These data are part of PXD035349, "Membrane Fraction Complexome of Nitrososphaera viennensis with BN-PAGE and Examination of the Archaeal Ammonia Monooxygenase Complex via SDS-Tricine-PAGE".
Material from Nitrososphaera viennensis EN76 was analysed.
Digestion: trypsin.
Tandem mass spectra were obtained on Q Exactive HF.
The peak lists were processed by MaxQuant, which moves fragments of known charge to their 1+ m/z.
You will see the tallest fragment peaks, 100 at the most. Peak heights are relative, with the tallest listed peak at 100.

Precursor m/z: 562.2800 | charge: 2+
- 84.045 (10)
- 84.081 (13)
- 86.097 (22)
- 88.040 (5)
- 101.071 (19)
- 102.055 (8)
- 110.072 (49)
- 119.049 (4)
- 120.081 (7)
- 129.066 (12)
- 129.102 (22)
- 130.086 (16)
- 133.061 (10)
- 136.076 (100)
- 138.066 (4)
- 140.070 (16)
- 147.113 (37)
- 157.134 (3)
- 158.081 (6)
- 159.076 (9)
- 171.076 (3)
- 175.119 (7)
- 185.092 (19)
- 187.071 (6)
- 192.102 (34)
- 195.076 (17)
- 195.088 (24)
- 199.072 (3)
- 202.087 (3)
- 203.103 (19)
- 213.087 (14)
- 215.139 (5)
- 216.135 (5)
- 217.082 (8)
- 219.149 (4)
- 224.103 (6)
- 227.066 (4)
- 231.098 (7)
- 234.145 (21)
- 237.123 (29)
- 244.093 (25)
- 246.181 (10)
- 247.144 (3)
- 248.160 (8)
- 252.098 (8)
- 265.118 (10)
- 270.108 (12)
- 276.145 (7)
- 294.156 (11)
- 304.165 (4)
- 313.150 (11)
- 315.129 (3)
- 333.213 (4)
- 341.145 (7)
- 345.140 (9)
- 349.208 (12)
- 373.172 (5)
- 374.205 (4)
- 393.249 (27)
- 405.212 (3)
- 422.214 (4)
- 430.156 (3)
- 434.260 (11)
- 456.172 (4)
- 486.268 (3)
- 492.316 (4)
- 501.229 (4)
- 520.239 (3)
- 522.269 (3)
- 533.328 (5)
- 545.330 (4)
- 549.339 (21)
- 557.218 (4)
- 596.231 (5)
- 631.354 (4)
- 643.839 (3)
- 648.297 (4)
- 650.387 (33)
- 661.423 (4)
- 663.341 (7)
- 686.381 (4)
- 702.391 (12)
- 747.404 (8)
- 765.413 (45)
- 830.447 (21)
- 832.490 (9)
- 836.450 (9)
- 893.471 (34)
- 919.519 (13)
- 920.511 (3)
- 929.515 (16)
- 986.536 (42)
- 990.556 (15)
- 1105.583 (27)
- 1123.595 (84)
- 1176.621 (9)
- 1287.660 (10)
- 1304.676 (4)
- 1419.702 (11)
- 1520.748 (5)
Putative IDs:
  ETGADTGVFVK (prob. 90%)
Modifications: none | Calculated mass: 1122.5557 Da | Intensity explained: 33% | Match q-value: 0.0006 | Taxon: Nitrososphaera viennensis | Observed mass: 1122.545 Da
Fragment ions: 84.05 (E-18 immonium); 84.08 (K-17 immonium); 88.04 (D immonium); 102.06 (a1); 120.08 (F immonium); 129.10 (y1-18); 130.09 (y1-17); 147.11 (y1); 203.10 (a2); 213.09 (b2-18); 231.10 (b2); 244.09 (int. GAD); 246.18 (y2); 270.11 (b3-18); 304.17 (int. GVF); 341.15 (b4-18); 345.14 (int. TGAD); 373.17 (int. DTGV); 374.21 (y7-18^2); 393.25 (y3); 405.21 (int. TGVF); 456.17 (b5-18); 492.32 (y4); 549.34 (y5); 557.22 (b6-18); 650.39 (y6); 747.40 (y7-18); 765.41 (y7); 836.45 (y8); 893.47 (y9)